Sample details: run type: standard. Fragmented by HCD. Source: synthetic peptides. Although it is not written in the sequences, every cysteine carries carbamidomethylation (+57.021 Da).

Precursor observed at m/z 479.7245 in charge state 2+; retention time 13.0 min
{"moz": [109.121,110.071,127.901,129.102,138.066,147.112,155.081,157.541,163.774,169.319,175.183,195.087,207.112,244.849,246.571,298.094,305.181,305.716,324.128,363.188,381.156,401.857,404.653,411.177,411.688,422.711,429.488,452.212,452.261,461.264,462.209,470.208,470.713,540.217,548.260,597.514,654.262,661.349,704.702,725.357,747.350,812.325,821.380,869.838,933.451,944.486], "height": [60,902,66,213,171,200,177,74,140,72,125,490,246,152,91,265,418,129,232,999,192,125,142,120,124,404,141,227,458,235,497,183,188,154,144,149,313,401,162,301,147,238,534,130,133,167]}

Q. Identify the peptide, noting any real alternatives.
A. HCIQDASK (0.98)

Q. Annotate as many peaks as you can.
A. 110.071 (immonium H) | 129.102 (y1-H2O) | 147.112 (y1) | 298.094 (b2) | 305.181 (y3) | 411.177 (b3) | 470.713 (p-H2O++) | 548.260 (y5) | 654.262 (b5) | 661.349 (y6) | 812.325 (b7) | 821.380 (y7)